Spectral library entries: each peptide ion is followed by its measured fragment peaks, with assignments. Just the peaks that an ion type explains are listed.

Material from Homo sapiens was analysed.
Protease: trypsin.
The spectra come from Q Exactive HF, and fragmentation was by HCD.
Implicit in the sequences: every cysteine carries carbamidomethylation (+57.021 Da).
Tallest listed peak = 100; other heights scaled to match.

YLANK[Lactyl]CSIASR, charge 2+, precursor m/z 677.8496
249.161[100] a2
277.154[40] b2
315.167[39] internal-NK[Lactyl]
333.188[35] y3
533.305[27] y5
693.334[67] y6
893.447[31] y7
1007.492[54] y8
1078.536[89] y9
Reliability: fairly confident, 90%